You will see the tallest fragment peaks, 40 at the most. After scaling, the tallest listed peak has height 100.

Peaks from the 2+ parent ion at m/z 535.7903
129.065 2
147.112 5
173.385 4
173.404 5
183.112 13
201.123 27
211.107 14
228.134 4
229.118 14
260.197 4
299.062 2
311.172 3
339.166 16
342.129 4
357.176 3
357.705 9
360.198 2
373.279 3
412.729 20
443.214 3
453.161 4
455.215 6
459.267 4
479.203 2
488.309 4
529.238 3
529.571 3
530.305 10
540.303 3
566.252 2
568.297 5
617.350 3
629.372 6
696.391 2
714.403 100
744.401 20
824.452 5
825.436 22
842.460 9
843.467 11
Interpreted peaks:
714.40: y6
201.12: a2
825.44: y7-17
412.73: y7-18(2+)
339.17: b3-18
211.11: b2-18
229.12: b2
842.46: y7
357.71: y6(2+)
455.22: PEDL internal
568.30: PEDLL internal
824.45: y7-18
147.11: y1
342.13: PED internal
488.31: y4
228.13: VQ internal
260.20: y2
617.35: y5
357.18: b3
373.28: y3
696.39: y6-18
Rank 1: EVQPEDLLK
Match confidence: 0.99
Alternative assignments: none
Mods: none; Molecular formula: C47H79N11O17; Monoisotopic mass: 1069.5655 Da; Precursor error: +0.5 ppm; Intensity explained: 73%; Bond coverage: 7 of 8; Source protein: ATP-dependent Clp protease ATP-binding subunit ClpX (clpX, A0A0D8FYG8); Neutral mass: 1069.566 Da; Order not shown by the fragments: E1-V2

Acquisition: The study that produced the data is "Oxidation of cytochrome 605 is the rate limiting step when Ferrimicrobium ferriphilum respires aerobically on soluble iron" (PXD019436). Sampled organism(s): Ferrimicrobium acidiphilum DSM 19497. Enzyme used for proteolysis: trypsin. Peptides were fragmented with HCD and the spectra were recorded on Orbitrap Fusion.